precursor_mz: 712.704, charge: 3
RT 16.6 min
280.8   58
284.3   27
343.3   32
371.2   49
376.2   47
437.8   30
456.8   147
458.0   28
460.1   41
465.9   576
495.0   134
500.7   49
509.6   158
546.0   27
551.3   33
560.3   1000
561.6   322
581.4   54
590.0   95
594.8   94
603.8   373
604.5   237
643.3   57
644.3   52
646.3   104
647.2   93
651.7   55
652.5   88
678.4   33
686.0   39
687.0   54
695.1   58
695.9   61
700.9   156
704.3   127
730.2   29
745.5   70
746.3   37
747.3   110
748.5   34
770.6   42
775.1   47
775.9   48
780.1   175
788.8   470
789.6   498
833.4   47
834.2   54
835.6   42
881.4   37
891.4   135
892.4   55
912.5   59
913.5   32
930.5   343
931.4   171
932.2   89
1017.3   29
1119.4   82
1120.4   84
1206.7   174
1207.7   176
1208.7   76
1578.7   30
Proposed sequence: (tmt)-TESVTSGPMSPEGSPSK(tmt)
Match confidence: 0.99
Runners-up: none
Modifications: a TMT 6/10/11-plex tag on the N-terminus and a TMT 6/10/11-plex tag on K17; Formula: C84[13C]8H152N20[15N]2O33S; Calculated monoisotopic mass: 2135.0822 Da; Matched intensity: 59%; Cleavages seen: 13 of 16; Protein: Beta-adducin (ADD2, P35612); Location: 684-700; Organism: Homo sapiens
Fragment matches: y_1 = 376.2, y_3 = 560.3, y_3(2+) = 280.8, y_5 = 704.3, y_6 = 833.4, y_7 = 930.5, y_7(2+) = 465.9, y_8(2+) = 509.6, y_11(2+) = 651.7, b_2 = 460.1, b_4 = 646.3, b_5 = 747.3, b_7 = 891.4, b_8(2+) = 495.0, b_9 = 1119.4, b_10 = 1206.7, b_10(2+) = 603.8, b_11(2+) = 652.5, b_13(2+) = 745.5, b_14(2+) = 788.8, y_7-H2O = 912.5, b_9-H2O(2+) = 551.3, b_10-H2O(2+) = 594.8, b_7+i = 892.4, y_7-H2O+i = 913.5, y_7+i = 931.4

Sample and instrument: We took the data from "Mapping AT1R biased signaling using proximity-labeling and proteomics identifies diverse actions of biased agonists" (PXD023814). Sample source (organism): Homo sapiens. The sample: material: cells (streptavidin-enriched proximity-labeled proteins); genotype: doxycycline-inducible AT1R-APEX overexpression; extract: biotin-streptavidin enrichment; method: TMT multiplexed labeling, Orbitrap. Protease: trypsin. Method used for fragmentation: CID. Low-resolution MS/MS; allow 0.5 m/z on fragment masses.